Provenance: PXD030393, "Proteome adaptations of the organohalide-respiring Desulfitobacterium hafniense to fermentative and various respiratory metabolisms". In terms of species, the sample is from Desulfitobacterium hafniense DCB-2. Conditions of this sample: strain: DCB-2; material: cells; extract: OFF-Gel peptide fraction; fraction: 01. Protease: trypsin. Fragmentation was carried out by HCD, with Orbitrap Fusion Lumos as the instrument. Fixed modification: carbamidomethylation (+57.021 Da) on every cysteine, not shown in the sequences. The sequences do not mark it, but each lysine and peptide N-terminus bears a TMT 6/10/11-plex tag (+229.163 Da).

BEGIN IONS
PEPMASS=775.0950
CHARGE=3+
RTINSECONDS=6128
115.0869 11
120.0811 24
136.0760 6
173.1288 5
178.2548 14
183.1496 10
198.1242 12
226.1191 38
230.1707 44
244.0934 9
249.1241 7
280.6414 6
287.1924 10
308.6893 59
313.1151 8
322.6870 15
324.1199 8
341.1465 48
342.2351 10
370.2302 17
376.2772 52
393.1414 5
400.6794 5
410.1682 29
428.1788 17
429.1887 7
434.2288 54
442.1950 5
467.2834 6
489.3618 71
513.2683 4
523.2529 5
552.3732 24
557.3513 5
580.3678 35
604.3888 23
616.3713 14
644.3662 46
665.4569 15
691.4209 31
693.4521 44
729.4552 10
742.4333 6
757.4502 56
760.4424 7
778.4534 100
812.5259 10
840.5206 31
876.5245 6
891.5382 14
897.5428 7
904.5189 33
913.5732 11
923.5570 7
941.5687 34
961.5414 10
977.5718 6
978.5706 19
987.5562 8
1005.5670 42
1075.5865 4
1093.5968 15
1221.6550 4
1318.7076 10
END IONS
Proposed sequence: GM[Oxidation]PIIFTPQDSISSDLK 65%; else GM[Oxidation]PILFTPQDSISSDLK 30%
Precursor neutral mass: 2322.263 Da
Identified fragments for the first candidate:
778.45 → y5
489.36 → y2
757.45 → b5
434.23 → b2
376.28 → y1
341.15 → int. PQD
644.37 → b4
693.45 → b5-64
230.17 → whole tag
1005.57 → b7
226.12 → int. PQ
580.37 → b4-64
941.57 → b7-64
904.52 → b6
840.52 → b6-64
691.42 → y4
120.08 → immonium F
604.39 → y3
978.57 → y7
428.18 → int. PQDS
370.23 → b2-64
1093.60 → y8
891.54 → y6
616.37 → a4
198.12 → int. PQ-28
729.46 → a5
1318.71 → y10
961.54 → y7-17
287.19 → b1
244.09 → int. QD
987.56 → b7-18
760.44 → y5-18
249.12 → int. FT
876.52 → a6
977.57 → a7
467.28 → b3-64
442.20 → int. TPQD
1075.59 → y8-18
513.27 → b3-18
1221.66 → y9